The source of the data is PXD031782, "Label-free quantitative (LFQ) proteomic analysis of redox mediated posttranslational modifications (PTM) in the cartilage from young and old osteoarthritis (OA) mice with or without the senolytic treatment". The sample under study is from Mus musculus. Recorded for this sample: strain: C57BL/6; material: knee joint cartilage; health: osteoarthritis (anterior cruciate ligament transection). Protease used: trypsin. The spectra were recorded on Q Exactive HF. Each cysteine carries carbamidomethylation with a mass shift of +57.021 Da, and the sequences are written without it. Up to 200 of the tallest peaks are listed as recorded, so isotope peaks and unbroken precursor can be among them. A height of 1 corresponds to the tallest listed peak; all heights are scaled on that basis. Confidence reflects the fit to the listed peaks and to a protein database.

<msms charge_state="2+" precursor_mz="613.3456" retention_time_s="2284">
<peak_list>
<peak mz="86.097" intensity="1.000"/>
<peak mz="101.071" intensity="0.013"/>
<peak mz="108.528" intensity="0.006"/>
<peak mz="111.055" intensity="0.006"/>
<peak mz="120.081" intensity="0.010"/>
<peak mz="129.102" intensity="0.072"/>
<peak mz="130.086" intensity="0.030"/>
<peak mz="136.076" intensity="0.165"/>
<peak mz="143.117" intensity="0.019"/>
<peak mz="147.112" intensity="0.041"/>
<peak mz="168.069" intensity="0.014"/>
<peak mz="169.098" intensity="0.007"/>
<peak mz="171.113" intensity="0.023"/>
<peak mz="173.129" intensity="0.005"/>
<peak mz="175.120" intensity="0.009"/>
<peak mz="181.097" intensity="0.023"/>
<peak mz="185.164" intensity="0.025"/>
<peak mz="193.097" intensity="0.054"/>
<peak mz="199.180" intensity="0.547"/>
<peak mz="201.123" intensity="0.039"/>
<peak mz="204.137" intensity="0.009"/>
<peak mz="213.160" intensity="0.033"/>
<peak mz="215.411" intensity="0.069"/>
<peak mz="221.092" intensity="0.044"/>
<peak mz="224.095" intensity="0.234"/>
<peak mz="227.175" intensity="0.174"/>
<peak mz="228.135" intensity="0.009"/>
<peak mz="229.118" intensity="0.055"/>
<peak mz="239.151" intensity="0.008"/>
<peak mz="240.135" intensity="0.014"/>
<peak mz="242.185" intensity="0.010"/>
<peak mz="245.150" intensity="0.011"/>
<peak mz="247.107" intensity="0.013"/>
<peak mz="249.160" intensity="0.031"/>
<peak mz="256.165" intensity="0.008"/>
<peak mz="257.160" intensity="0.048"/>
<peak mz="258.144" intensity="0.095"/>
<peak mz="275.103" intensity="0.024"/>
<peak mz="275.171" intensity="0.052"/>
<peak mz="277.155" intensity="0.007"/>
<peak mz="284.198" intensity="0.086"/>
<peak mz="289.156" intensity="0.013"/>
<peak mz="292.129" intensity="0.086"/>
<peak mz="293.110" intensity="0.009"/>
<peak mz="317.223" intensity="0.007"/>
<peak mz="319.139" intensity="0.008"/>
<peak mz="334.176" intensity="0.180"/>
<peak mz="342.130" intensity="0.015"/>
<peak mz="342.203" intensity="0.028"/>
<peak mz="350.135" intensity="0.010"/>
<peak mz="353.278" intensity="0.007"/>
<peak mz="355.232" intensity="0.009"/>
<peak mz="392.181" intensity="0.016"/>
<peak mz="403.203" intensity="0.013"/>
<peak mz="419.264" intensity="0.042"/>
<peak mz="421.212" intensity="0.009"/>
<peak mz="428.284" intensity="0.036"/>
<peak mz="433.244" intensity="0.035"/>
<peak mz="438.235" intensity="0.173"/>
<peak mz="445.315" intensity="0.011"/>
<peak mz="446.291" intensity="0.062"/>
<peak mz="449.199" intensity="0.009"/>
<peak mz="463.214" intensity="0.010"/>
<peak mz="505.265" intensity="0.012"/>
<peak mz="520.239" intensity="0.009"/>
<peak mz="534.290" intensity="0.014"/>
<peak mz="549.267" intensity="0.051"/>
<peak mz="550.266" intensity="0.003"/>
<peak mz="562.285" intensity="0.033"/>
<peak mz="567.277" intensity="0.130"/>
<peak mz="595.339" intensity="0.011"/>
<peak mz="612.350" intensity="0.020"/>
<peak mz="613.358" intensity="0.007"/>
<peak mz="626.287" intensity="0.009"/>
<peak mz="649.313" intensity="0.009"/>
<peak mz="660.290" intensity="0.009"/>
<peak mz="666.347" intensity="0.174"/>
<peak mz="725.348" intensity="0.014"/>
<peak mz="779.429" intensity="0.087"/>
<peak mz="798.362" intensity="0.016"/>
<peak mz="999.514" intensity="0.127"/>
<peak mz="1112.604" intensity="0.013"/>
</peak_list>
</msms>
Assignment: ILGYIVEYQK
Certainty: 0.99
PTMs: none
Formula: C59H92N12O16
Order taken from the database: none
Fragment assignments: 147.11 = y1, 275.17 = y2, 438.24 = y3, 567.28 = y4, 666.35 = y5, 779.43 = y6, 999.51 = y8, 1112.60 = y9, 227.18 = b2, 284.20 = b3, 129.10 = y1-H2O, 130.09 = y1-NH3, 257.16 = y2-H2O, 258.14 = y2-NH3, 421.21 = y3-NH3, 549.27 = y4-H2O, 649.31 = y5-NH3, 199.18 = a2, 143.12 = int LG-CO, 171.11 = int LG, 185.16 = int IV-CO, 193.10 = int GY-CO, 201.12 = int VE-CO, 213.16 = int IV, 221.09 = int GY, 229.12 = int VE, 249.16 = int YI-CO, 275.10 = int EY-H2O, 277.16 = int YI, 292.13 = int YQ, 293.11 = int EY, 334.18 = int LGY, 342.20 = int IVE, 392.18 = int VEY, 433.24 = int GYIV, 505.27 = int YIVE, 520.24 = int VEYQ, 86.10 = immonium L/I, 101.07 = immonium Q, 136.08 = immonium Y, 550.27 = y4-H2O isotope